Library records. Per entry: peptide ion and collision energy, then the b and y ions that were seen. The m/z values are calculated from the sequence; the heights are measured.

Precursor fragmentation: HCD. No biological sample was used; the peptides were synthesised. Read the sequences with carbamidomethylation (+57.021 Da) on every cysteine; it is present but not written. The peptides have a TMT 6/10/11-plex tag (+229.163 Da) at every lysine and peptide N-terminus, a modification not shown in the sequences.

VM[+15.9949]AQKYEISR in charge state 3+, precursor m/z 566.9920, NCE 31
175.119	819	y1+
262.151	77	y2+
329.239	333	b1+
375.235	512	y3+
476.274	77	b2+
504.278	51	y4+
512.803	102	y6++
516.817	230	b5++
547.311	77	b3+
576.832	102	y7++
598.349	179	b6++
612.351	307	y8++
662.870	999	b7++
667.341	77	y5+
685.869	307	y9++
719.412	333	b8++
762.928	435	b9++
1324.734	51	b7+

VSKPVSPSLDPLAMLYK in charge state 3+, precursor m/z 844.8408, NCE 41
329.239	190	b1+
376.276	529	y1+
387.268	230	b3++
416.271	120	b2+
435.794	40	b4++
485.328	300	b5++
528.845	410	b6++
539.339	669	y2+
577.371	30	b7++
620.887	370	b8++
652.423	400	y3+
677.429	90	b9++
734.942	999	b10++
773.529	250	b3+
782.436	20	y12++
783.464	460	y4+
840.011	90	b12++
854.501	340	y5+
870.581	40	b4+
875.529	50	b13++
967.585	80	y6+
969.650	100	b5+
997.592	10	b15++
1056.682	100	b6+
1064.638	330	y7+
1179.665	40	y8+
1240.767	30	b8+
1292.749	10	y9+
1353.851	10	b9+
1468.878	70	b10+
1476.833	20	y11+
1563.865	10	y12+

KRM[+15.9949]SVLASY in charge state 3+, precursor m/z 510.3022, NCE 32
182.081	999	y1+
269.113	718	y2+
340.150	31	y3+
372.268	31	b2++
489.302	968	b4++
538.836	359	b5++
595.378	796	b6++
630.897	921	b7++
674.413	484	b8++

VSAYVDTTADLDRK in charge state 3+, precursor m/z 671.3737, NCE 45
266.692	490	y2++
324.206	60	y3++
329.239	579	b1+
376.276	679	y1+
380.748	450	y4++
416.271	609	b2+
438.261	30	y5++
473.780	30	y6++
487.308	949	b3+
524.303	30	y7++
532.377	320	y2+
574.827	110	y8++
647.404	40	y3+
650.371	999	b4+
749.440	250	b5+
760.488	280	y4+
842.441	30	y13++
864.466	460	b6+
875.515	60	y5+
946.552	50	y6+
965.514	50	b7+
1047.600	70	y7+
1148.647	150	y8+
1252.626	50	b10+
1263.674	130	y9+
1362.743	70	y10+
1525.806	30	y11+

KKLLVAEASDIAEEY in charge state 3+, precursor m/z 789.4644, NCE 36
182.081	150	y1+
311.124	10	y2+
472.847	10	b2++
529.389	40	b3++
585.931	100	b4++
635.465	120	b5++
670.983	90	b6++
735.505	170	b7++
771.023	100	b8++
814.539	60	b9++
872.053	999	b10++
928.595	90	b11++
964.113	70	b12++
1028.635	30	b13++

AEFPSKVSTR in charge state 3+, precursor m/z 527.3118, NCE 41
175.119	709	y1+
276.167	80	y2+
301.207	320	b1+
363.199	140	y3+
410.266	20	y5++
430.250	999	b2+
453.782	30	y6++
462.267	120	y4+
502.309	430	y7++
559.834	809	b6++
575.843	430	y8++
577.318	679	b3+
609.368	210	b7++
640.364	220	y9++
652.884	180	b8++
674.371	40	b4+
703.408	320	b9++
761.403	100	b5+
819.525	20	y5+
906.557	60	y6+
1003.610	370	y7+
1150.678	70	y8+
1279.721	50	y9+

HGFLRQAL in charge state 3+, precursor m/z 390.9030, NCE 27
132.102	320	y1+
184.118	539	b1++
203.139	70	y2+
212.629	190	b2++
286.163	100	b3++
342.705	30	b4++
367.229	270	b1+
374.229	30	y6++
420.756	460	b5++
424.251	480	b2+
484.785	839	b6++
487.299	420	y4+
520.304	999	b7++
571.319	260	b3+
600.383	659	y5+
684.403	20	b4+
747.451	120	y6+
804.473	120	y7+